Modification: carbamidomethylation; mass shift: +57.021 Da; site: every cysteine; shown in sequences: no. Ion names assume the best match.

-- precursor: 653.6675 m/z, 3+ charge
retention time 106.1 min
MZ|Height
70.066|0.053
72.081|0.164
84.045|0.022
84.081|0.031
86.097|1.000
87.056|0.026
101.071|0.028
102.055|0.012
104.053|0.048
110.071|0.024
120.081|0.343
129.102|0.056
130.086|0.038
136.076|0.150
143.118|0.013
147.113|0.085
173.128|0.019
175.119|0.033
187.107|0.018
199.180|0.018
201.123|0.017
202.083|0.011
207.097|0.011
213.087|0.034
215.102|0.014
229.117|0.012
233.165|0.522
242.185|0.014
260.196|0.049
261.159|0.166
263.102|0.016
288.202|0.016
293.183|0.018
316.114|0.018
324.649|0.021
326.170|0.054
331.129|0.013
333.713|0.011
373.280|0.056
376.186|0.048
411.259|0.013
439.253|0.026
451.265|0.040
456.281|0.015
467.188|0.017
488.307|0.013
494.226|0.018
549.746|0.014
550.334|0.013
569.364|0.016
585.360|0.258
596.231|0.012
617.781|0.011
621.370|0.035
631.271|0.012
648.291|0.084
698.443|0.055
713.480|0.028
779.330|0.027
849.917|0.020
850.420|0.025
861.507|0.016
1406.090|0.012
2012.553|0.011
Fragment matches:
  70.066 imm P
  72.081 imm V
  84.045 imm E-H2O
  84.081 imm K-NH3
  86.097 imm L/I
  87.056 imm N
  101.071 imm Q
  102.055 imm E
  110.071 imm H
  120.081 imm F
  129.102 y_1-H2O
  130.086 y_1-NH3
  136.076 imm Y
  147.113 y_1
  187.107 internal DV-CO
  201.123 internal DL-CO
  213.087 internal PD
  215.102 internal DV
  229.117 internal DL
  233.165 a_2
  242.185 y_2-H2O
  260.196 y_2
  261.159 b_2
  263.102 internal FD
  293.183 y_5^2
  326.170 internal LPD
  373.280 y_3
  376.186 b_3
  439.253 internal LPDL
  467.188 internal DVDH
  488.307 y_4
  549.746 b_9^2
  585.360 y_5
  631.271 b_10^2
  698.443 y_6
  849.917 y_14^2
  850.420 y_14^2 iso1
  861.507 y_7
Candidates, best first:
* LFDVDHENQYLPDLIK (prob. 0.99)
Theoretical neutral mass: 1957.9785 Da; Protein: Thiamine pyrophosphokinase (CNAG_04440, J9VZI2); Protein positions: 57-72; Taxon: Cryptococcus neoformans; Residues whose order the peaks leave open: L1-F2, V4-Q9

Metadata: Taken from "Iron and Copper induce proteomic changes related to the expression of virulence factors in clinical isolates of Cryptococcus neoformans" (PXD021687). The sample derives from Cryptococcus neoformans VNI. Experimental condition: strain: clinical isolate 2807 (VNI); material: cytoplasmic protein extract of yeast cells; medium: minimal medium. Peptides were generated by digestion with trypsin. The data come from Q Exactive HF.